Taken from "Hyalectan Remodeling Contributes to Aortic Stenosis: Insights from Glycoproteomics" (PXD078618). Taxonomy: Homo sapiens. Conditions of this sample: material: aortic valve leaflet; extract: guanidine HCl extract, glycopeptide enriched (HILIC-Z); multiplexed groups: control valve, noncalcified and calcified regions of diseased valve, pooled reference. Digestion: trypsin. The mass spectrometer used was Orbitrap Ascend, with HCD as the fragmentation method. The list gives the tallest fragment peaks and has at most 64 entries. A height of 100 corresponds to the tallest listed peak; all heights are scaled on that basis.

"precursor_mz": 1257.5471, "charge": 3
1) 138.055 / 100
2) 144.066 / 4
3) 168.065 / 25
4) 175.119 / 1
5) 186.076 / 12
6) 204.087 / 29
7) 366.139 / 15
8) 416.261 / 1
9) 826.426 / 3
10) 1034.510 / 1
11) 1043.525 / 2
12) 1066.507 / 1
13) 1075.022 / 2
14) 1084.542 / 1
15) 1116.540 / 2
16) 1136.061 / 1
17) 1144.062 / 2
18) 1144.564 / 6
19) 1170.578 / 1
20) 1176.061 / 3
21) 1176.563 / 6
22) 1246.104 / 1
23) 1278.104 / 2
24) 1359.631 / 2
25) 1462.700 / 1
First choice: none found
Precursor neutral mass: 3769.619 Da